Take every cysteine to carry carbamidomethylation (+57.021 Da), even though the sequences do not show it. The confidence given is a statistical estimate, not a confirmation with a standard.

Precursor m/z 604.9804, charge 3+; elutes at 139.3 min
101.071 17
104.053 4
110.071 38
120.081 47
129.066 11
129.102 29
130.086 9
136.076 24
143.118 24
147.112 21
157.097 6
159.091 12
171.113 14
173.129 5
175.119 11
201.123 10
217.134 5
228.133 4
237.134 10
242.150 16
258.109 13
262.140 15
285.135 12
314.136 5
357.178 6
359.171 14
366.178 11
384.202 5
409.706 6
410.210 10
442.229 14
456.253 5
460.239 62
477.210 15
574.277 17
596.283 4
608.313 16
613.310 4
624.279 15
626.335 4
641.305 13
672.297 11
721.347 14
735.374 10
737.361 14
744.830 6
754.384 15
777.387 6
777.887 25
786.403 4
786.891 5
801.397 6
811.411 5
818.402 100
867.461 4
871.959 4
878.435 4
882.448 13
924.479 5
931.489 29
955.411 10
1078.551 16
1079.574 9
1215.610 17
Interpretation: AGIQEVHFLPFNPTDK
Probability: 0.99
PTMs: none
Molecular formula: C84H125N21O24
Calculated mass: 1811.9206 Da
Share of listed intensity explained: 74%
Bond coverage: 11 of 15
Measured neutral mass: 1811.919 Da
Assignments:
a2: 101.071
immonium H: 110.071
immonium F: 120.081
b2: 129.066
y1-H2O: 129.102
y1-NH3: 130.086
GI-CO internal: 143.118
y1: 147.112
GI internal: 171.113
VH internal: 237.134
b3: 242.150
QE internal: 258.109
y2: 262.140
HF internal: 285.135
PTD internal: 314.136
QEV internal: 357.178
PFN internal: 359.171
EVH internal: 366.178
VHF internal: 384.202
y7^2: 409.706
y4-H2O: 442.229
y4: 460.239
y5: 574.277
y10^2: 608.313
PFNPTD internal: 672.297
y6: 721.347
b7: 735.374
y13-H2O^2: 777.387
y13-NH3^2: 777.887
y13^2: 786.403
y7: 818.402
b8: 882.448
y8: 931.489
y9: 1078.551
y10: 1215.610

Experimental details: Enzymatic digestion was performed using trypsin. The experiment used Q Exactive as its mass spectrometer.